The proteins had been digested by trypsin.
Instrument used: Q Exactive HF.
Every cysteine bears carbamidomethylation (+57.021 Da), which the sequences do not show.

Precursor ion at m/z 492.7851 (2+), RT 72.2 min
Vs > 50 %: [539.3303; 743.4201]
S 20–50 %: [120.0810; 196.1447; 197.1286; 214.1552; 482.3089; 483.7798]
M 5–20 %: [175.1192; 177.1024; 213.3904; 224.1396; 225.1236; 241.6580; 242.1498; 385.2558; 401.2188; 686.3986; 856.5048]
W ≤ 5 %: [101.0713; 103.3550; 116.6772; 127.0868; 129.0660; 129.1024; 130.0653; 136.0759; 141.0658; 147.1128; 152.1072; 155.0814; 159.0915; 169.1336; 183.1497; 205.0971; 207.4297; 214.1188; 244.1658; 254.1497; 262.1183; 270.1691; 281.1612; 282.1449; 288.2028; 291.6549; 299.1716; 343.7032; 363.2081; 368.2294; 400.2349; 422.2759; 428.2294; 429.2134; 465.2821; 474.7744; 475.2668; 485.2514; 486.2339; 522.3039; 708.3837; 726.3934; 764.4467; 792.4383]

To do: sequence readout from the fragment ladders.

From precursor m/z 492.7851 and charge 2+, the neutral mass comes to 983.556 Da.

y ladder from the C-terminus, baseline water + proton = 19.018:
y1 175.1192: +156.1014 = R
y2 288.2028: +113.0836 = L/I
y3 385.2558: +97.0530 = P
y4 482.3089: +97.0531 = P
y5 539.3303: +57.0214 = G
y6 686.3986: +147.0683 = F
y7 743.4201: +57.0215 = G
y8 856.5048: +113.0847 = L/I
From the end of the y ladder to the whole peptide (MH+): 128.06 = Q

Reading from the N-terminal end, the b series starts at a proton (1.007):
b2 242.1498: +241.1425 = possibly L/I + Q
b3 299.1716: +57.0218 = G

So the match is QLGFGPPIR, and its mass works out to 983.555 Da. The ladders do not distinguish L from I.

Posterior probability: 99%
Peak assignments:
101.0713 a1
120.0810 imm F
127.0868 internal-GP-CO
155.0814 internal-GP
175.1192 y1
177.1024 internal-GF-CO
205.0971 internal-GF
214.1552 a2
224.1396 b2-H2O
225.1236 b2-NH3
241.6580 y4^2
242.1498 b2
262.1183 internal-GFG
270.1691 y5^2
281.1612 b3-H2O
282.1449 b3-NH3
288.2028 y2
299.1716 b3
343.7032 y6^2
368.2294 y3-NH3
385.2558 y3
428.2294 b4-H2O
429.2134 b4-NH3
465.2821 y4-NH3
482.3089 y4
483.7798 precursor-H2O^2
485.2514 b5-H2O
486.2339 b5-NH3
522.3039 y5-NH3
539.3303 y5
686.3986 y6
726.3934 y7-NH3
743.4201 y7
792.4383 b8-H2O
856.5048 y8